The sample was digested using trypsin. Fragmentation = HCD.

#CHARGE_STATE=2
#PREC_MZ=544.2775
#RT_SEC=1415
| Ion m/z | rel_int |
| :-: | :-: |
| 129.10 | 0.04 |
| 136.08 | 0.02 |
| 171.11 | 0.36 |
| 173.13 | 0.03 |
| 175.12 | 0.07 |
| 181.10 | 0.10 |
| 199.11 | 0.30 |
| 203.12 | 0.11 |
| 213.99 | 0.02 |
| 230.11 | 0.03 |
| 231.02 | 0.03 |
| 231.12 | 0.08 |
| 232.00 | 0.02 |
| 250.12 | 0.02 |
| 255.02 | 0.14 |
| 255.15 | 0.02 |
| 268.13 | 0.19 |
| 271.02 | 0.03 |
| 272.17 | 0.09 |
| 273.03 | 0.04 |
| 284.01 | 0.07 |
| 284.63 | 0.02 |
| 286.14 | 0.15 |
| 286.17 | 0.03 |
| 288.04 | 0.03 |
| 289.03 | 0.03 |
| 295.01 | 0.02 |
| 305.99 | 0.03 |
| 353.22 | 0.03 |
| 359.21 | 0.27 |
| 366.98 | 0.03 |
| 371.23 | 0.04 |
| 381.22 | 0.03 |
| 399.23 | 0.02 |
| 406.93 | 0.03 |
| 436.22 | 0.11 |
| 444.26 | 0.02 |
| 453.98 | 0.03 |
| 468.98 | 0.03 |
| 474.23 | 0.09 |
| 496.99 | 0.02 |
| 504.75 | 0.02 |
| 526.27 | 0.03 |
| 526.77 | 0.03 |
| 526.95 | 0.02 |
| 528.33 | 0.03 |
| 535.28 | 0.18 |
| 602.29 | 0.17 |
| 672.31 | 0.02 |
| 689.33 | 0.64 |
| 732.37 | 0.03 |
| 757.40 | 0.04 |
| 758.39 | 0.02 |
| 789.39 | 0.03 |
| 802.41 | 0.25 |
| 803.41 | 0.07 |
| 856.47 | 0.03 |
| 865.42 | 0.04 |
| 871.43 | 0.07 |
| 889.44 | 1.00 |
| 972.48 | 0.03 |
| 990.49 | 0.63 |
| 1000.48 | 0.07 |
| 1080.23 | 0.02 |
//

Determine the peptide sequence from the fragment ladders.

With a charge of 2+, the precursor at m/z 544.2775 amounts to 1086.540 Da as a neutral molecule.

y series from the C-terminal end, starting value H2O + H+ (19.018):
y1 175.12: +156.10 = R
y2 272.17: +97.05 = P
y3 359.21: +87.04 = S
y4 474.23: +115.02 = D
y5 602.29: +128.06 = Q
y6 689.33: +87.04 = S
y7 802.41: +113.08 = L/I
y8 889.44: +87.03 = S
y9 990.49: +101.05 = T
Delta (MH+ - last y): 97.06 = P

b ions in order from the N-terminus, measured from a proton (1.007):
b2 199.11: +198.10 = a gap that fits P + T (order open)
b3 286.14: +87.03 = S
b4 399.23: +113.09 = L/I

We match the spectrum to PTSLSQDSPR, calculated mass 1086.531 Da. These steps cannot tell L from I.

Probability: 99%
Fragment ions:
889.44  y8
689.33  y6
990.49  y9
171.11  a2
199.11  b2
359.21  y3
802.41  y7
268.13  b3-H2O
535.28  p-H2O 2+
602.29  y5
286.14  b3
436.22  y8-H2O 2+
181.10  b2-H2O
474.23  y4
272.17  y2
871.43  y8-H2O
175.12  y1
371.23  a4
972.48  y9-H2O
381.22  b4-H2O
399.23  b4
255.15  y2-NH3